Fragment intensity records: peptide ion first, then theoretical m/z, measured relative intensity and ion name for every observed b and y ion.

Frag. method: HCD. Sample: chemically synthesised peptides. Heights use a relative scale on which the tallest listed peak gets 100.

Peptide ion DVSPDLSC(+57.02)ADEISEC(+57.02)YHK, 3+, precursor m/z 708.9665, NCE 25
MZ 147.113; h 2; label y1
MZ 215.103; h 32; label b2
MZ 302.135; h 16; label b3
MZ 412.174; h 3; label y6^2
MZ 607.266; h 3; label y4
MZ 706.284; h 4; label y11^2
MZ 749.800; h 20; label y12^2
MZ 806.343; h 10; label y13^2
MZ 823.340; h 13; label y6
MZ 863.856; h 16; label y14^2
MZ 912.382; h 100; label y15^2
MZ 936.424; h 3; label y7
MZ 955.898; h 84; label y16^2
MZ 1065.467; h 4; label y8
MZ 1180.494; h 3; label y9
MZ 1251.531; h 3; label y10
MZ 1498.594; h 1; label y12

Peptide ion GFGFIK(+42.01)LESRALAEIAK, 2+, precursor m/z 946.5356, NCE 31
MZ 147.113; h 45; label y1
MZ 205.097; h 8; label b2
MZ 218.150; h 71; label y2
MZ 262.119; h 34; label b3
MZ 331.234; h 26; label y3
MZ 409.187; h 24; label b4
MZ 460.277; h 26; label y4
MZ 522.271; h 9; label b5
MZ 531.314; h 36; label y5
MZ 589.322; h 13; label b10^2
MZ 624.840; h 26; label b11^2
MZ 644.398; h 7; label y6
MZ 681.382; h 34; label b12^2
MZ 685.904; h 10; label y12^2
MZ 692.377; h 9; label b6
MZ 716.901; h 42; label b13^2
MZ 742.446; h 12; label y13^2
MZ 781.422; h 22; label b14^2
MZ 844.491; h 32; label y15^2
MZ 871.536; h 8; label y8
MZ 958.568; h 32; label y9
MZ 1087.611; h 44; label y10
MZ 1177.636; h 13; label b10
MZ 1200.695; h 51; label y11
MZ 1248.674; h 40; label b11
MZ 1361.758; h 30; label b12
MZ 1370.800; h 62; label y12
MZ 1432.795; h 33; label b13
MZ 1483.884; h 13; label y13
MZ 1561.837; h 100; label b14
MZ 1674.921; h 29; label b15
MZ 1745.958; h 12; label b16

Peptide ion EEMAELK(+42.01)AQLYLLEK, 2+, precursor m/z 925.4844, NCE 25
MZ 147.113; h 10; label y1
MZ 259.092; h 29; label b2
MZ 276.155; h 21; label y2
MZ 389.239; h 29; label y3
MZ 390.133; h 18; label b3
MZ 461.170; h 16; label b4
MZ 502.324; h 29; label y4
MZ 574.340; h 3; label y9^2
MZ 590.213; h 22; label b5
MZ 630.882; h 5; label y10^2
MZ 665.387; h 25; label y5
MZ 695.403; h 2; label y11^2
MZ 703.297; h 18; label b6
MZ 730.922; h 3; label y12^2
MZ 778.471; h 18; label y6
MZ 796.442; h 10; label y13^2
MZ 873.402; h 19; label b7
MZ 906.529; h 35; label y7
MZ 944.439; h 8; label b8
MZ 977.567; h 100; label y8
MZ 1072.498; h 6; label b9
MZ 1147.672; h 69; label y9
MZ 1185.582; h 8; label b10
MZ 1260.756; h 47; label y10
MZ 1348.645; h 6; label b11
MZ 1389.799; h 30; label y11
MZ 1460.836; h 16; label y12
MZ 1574.813; h 1; label b13
MZ 1591.876; h 4; label y13